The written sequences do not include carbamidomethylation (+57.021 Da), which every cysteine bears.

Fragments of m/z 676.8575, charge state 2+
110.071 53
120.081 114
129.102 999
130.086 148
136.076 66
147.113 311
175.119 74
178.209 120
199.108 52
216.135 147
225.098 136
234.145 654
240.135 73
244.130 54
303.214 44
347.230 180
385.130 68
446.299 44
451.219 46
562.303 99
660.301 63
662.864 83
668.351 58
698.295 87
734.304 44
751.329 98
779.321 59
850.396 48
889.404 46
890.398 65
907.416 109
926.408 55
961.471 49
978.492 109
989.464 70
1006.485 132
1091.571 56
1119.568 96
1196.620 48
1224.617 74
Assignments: no assignments
What it could be: not identified
Observed mass: 1351.700 Da

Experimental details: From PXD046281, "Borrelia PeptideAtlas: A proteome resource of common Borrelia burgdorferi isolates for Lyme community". organism=Borreliella burgdorferi. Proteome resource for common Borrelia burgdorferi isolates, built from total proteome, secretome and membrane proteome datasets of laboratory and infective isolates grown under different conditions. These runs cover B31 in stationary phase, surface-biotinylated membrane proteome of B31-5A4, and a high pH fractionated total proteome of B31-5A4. Experimental condition: run type: fraction series; strain: B31-5A4; extract: total proteome, high pH reversed-phase fractionation; fraction: fraction 14.